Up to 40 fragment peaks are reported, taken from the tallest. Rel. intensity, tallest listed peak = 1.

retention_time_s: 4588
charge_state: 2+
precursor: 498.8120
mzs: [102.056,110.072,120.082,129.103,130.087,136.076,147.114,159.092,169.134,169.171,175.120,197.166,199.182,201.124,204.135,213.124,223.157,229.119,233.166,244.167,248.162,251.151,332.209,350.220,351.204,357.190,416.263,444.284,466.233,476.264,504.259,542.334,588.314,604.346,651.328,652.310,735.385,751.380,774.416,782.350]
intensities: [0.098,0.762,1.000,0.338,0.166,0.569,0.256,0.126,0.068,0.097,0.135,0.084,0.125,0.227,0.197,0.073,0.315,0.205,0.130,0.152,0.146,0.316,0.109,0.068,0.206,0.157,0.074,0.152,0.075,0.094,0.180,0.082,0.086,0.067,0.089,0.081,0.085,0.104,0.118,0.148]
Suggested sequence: VELIGQLPK
P(correct): 90%
Other contenders: n/a
Chemical formula: C46H81N11O13
Theoretical neutral mass: 995.6015 Da
Mass error: +7.9 ppm
Explained intensity: 20%
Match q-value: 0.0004
Measured neutral mass: 995.609 Da
Order not fixed by the main ion series: V1-E2, G5-L7
Peak labels: Imm-E at 102.056; y1-H2O at 129.103; y1-NH3 at 130.087; y1 at 147.114; a2 at 201.124; b2 at 229.119; y2 at 244.167; y5 at 542.334

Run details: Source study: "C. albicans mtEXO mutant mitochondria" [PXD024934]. Derived from Candida albicans. The sample was digested using trypsin. The measurements used LTQ Orbitrap Elite as the mass spectrometer and HCD for fragmentation.